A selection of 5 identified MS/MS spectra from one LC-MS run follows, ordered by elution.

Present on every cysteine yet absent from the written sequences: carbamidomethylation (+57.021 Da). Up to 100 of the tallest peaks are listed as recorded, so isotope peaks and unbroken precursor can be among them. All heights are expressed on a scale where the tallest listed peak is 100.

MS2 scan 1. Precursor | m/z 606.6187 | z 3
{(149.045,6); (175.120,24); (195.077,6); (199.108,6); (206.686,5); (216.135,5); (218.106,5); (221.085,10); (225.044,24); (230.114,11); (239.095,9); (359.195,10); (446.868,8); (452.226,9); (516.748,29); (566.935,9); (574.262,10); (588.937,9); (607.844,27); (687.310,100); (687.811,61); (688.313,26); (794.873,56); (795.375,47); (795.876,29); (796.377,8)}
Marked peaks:
175.12	y1 +R
359.20	y5^2+
452.23	y7^2+ +AD
516.75	y8^2+ +E
574.26	y9^2+ +D
687.31	y11^2+ +PE
794.87	y13^2+ +SK
230.11	b2 +TQ
216.14	int. SK
687.81	y11^2+ isotope
688.31	y11^2+ 2nd isotope
795.38	y13^2+ isotope
795.88	y13^2+ 2nd isotope
796.38	y13^2+ 3rd isotope
Proposed sequence: TQSKPEDEADEWARR, 0.99
Source protein: LIM domain-binding protein 3 (Ldb3, Q9JKS4) | Residues whose order the peaks leave open: T1-Q2, S3-K4, P5-E6, A9-D10, E11-R14

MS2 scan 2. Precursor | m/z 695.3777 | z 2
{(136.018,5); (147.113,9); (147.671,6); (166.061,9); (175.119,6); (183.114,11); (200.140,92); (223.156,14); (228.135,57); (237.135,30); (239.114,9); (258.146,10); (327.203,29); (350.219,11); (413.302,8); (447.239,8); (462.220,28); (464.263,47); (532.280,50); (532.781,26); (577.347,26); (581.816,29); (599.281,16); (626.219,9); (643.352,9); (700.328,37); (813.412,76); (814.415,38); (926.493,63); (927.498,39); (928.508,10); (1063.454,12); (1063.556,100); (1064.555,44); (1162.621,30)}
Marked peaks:
147.11	y1 +K
462.22	y4 +GEE
599.28	y5 +H
700.33	y6 +T
813.41	y7 +I
926.49	y8 +I
1063.56	y9 +H
532.28	y9^2+
1162.62	y10 +V
581.82	y10^2+
228.14	b2 +NL
327.20	b3 +V
464.26	b4 +H
577.35	b5 +I
258.15	y2-H2O
447.24	b4-NH3
200.14	a2
237.14	int. VH
239.11	int. TH
350.22	int. LVH
532.78	y9^2+ isotope
814.42	y7 isotope
927.50	y8 isotope
928.51	y8 2nd isotope
1064.56	y9 isotope
Proposed sequence: NLVHIITHGEEK, 0.99
Source protein: Myosin regulatory light chain 2, ventricular/cardiac muscle isoform (Myl2, P51667) | Residues whose order the peaks leave open: N1-L2, G9-E11

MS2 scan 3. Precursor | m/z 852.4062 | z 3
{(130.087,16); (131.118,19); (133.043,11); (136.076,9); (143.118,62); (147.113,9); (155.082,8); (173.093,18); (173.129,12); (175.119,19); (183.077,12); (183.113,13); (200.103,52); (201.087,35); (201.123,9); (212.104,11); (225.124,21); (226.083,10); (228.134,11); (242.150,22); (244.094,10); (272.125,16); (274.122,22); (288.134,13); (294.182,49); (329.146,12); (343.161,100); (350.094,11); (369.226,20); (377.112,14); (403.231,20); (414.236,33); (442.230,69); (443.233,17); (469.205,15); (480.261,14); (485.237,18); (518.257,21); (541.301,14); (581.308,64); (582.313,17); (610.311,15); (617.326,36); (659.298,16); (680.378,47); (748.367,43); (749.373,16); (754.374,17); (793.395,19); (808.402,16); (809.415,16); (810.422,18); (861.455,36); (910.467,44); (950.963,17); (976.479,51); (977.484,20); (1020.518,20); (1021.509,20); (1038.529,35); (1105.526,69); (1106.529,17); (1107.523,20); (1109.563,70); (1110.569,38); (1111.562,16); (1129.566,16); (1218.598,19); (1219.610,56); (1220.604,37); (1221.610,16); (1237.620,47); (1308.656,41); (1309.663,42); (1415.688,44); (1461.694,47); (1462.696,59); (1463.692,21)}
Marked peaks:
147.11	y1 +K
294.18	y2 +F
480.26	y3 +W
581.31	y4 +T
680.38	y5 +V
809.42	y6 +E
910.47	y7 +T
1038.53	y8 +Q
1109.56	y9 +A
1237.62	y10 +Q
1308.66	y11 +A
201.09	b2 +AE
272.13	b3 +A
329.15	b4 +G
659.30	b8
130.09	y1-NH3
1020.52	y8-H2O
1219.61	y10-H2O
610.31	y10-H2O^2+
1105.53	y20-NH3^2+
183.08	b2-H2O
469.21	b6-H2O
754.37	b9-H2O
173.09	a2
173.13	int. LS-CO
183.11	int. LS-H2O
200.10	int. AQ
201.12	int. LS
288.13	int. TW
377.11	int. SCE
133.04	imm(C(cam))
582.31	y4 isotope
1110.57	y9 isotope
1220.60	y10-H2O isotope
1221.61	y10-H2O 2nd isotope
1309.66	y11 isotope
Proposed sequence: AEAGASATLSCEVAQAQTEVTWFK, 0.99
Source protein: Obscurin (Obscn, A2AAJ9) | Residues whose order the peaks leave open: A1-E2, A5-T8, L9-V13

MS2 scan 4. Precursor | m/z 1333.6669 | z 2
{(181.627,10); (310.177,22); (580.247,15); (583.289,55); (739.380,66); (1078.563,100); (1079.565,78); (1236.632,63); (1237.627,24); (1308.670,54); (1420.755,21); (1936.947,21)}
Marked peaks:
310.18	y2 +YK
583.29	y4 +SW
739.38	y6 +GV
1078.56	y9 +PEI
1236.63	y11 +GT
1420.76	y13 +LA
1079.57	y9 isotope
1237.63	y11 isotope
Proposed sequence: VTVGDSASLQCQLAGTPEIGVSWYK, 0.90
Source protein: Titin (Ttn, A2ASS6) | Residues whose order the peaks leave open: V1-Q12, L13-A14, G15-T16, P17-I19, G20-V21, S22-W23, Y24-K25

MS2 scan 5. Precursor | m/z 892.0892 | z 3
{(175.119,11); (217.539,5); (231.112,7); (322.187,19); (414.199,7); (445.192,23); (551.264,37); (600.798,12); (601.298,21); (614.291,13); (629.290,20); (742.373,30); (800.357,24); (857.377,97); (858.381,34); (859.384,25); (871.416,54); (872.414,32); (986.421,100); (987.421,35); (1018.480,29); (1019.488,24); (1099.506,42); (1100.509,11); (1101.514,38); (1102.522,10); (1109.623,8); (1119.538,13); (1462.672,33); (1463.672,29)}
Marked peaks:
175.12	y1 +R
322.19	y2 +F
614.29	y4 +YE
800.36	y6 +GE
857.38	y7 +G
986.42	y8 +E
1099.51	y9 +I
629.29	b5
742.37	b6 +L
871.42	b7 +E
1018.48	b8 +F
1119.54	b9 +T
1462.67	b12 +VED
1101.51	b9-H2O
551.26	b9-H2O^2+
600.80	b10-H2O^2+
601.30	a5
445.19	int. TVED
858.38	y7 isotope
859.38	y7 2nd isotope
872.41	b7 isotope
987.42	y8 isotope
1019.49	b8 isotope
1100.51	y9 isotope
1102.52	b9-H2O isotope
1463.67	b12 isotope
Proposed sequence: RDVEELEFTVEDLIEGGEYEFR, 0.99
Source protein: Titin (Ttn, A2ASS6) | Residues whose order the peaks leave open: R1-E5, V10-D12, G17-E18, Y19-E20

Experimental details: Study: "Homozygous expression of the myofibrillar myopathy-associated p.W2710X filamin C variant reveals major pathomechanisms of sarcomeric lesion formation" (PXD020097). Taxon: Mus musculus. Sample details: material: soleus muscle fiber sarcoplasm, laser-microdissected; extract: tryptic digest. Proteins were proteolysed with trypsin. Spectra were acquired on Q Exactive.